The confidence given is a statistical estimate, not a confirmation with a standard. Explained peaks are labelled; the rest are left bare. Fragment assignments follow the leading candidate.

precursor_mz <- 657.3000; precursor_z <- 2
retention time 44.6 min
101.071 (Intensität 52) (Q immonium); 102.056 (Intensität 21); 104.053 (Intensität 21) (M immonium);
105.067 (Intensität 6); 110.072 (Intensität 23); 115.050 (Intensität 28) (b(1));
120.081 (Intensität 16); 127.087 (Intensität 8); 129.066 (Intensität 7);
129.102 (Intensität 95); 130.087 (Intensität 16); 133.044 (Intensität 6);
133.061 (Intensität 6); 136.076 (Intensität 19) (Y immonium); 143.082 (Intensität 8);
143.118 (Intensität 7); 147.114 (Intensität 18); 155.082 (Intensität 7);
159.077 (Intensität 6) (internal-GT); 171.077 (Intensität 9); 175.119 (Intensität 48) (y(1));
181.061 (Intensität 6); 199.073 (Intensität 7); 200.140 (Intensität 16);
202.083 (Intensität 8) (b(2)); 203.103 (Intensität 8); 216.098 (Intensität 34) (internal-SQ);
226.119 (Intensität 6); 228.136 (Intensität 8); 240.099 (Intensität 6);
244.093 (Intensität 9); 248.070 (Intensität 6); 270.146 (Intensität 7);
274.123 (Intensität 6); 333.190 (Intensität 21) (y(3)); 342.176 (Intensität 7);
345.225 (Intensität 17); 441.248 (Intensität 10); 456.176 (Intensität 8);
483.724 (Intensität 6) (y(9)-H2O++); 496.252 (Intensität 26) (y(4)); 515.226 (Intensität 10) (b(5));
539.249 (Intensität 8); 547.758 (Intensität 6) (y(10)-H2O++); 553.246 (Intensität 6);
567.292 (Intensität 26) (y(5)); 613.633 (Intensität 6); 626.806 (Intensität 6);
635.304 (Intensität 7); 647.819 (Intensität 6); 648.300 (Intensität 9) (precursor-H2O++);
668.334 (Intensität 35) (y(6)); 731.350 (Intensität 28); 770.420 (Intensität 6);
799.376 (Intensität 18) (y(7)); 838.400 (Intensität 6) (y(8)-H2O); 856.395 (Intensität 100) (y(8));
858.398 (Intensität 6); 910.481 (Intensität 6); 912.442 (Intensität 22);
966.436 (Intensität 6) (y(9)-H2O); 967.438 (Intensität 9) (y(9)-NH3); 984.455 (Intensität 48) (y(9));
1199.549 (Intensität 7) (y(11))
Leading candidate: [Carbamyl]-ASQQGMTAYGTR
Estimated probability: 0.99
PTMs: carbamylation on the N-terminus | Elemental formula: C52H84N18O20S | Theoretical neutral mass: 1312.5830 Da | Error: +1.9 ppm | Cleavages seen: 10 of 11 | Protein: Calponin-1 (CNN1, P51911) | Location: 174-185 | Species: Homo sapiens | Observed mass: 1312.585 Da | Residues whose order the peaks leave open: G10-T11

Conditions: Sample source (organism): Homo sapiens. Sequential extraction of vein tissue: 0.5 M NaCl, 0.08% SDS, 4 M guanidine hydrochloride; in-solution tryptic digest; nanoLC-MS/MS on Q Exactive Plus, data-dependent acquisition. Conditions of this sample: material: saphenous vein tissue; clinical group: normal saphenous vein; extract: 4 M guanidine hydrochloride extract. Fragmentation used: HCD.